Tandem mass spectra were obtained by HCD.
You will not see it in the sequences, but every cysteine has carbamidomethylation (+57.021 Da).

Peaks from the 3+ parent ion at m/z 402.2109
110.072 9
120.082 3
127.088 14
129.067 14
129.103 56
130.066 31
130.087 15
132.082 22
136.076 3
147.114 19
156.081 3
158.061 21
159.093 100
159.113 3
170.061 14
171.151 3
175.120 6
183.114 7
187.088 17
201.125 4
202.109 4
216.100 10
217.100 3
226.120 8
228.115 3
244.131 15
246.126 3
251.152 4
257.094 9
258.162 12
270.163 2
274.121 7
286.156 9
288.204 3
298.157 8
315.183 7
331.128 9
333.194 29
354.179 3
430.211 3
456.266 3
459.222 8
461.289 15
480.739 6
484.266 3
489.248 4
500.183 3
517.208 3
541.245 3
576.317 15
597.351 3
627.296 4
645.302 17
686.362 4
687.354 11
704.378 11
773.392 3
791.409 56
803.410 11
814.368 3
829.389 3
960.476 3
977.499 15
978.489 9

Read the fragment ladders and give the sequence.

The neutral mass of the precursor (m/z 402.2109, 3+) is 1203.611 Da.

y series read C-terminus first; origin at water plus a proton (19.018):
y1 147.114: +128.096 = K
y2 333.194: +186.080 = W
y3 461.289: +128.095 = K
y4 576.317: +115.028 = D
y5 704.378: +128.061 = Q
y6 791.409: +87.031 = S
Delta (MH+ - last y): 413.21 = a gap that this step does not resolve

Sequence with mass gaps: (413.21 Da)SQDKWK.

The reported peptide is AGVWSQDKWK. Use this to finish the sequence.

AGVW accounts for the 413.21 gap (calc. 413.206).
Total: 1203.604 Da calculated, 1203.611 Da from the precursor.

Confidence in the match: confident
Annotated peaks: b2 at 129.067, y1-H2O at 129.103, y1-NH3 at 130.087, y1 at 147.114, Imm-W at 159.093, internal SQ at 216.100, internal DK at 244.131, internal WS-CO at 246.126, internal VW-CO at 258.162, internal WS at 274.121, internal VW at 286.156, y2-H2O at 315.183, internal SQD at 331.128, y2 at 333.194, internal DKW at 430.211, internal SQDK at 459.222, y3 at 461.289, y7-NH3(2+) at 480.739, y7(2+) at 489.248, internal WSQD at 517.208, y4 at 576.317, y5-H2O at 686.362, y5-NH3 at 687.354, y5 at 704.378, y6-H2O at 773.392, y6 at 791.409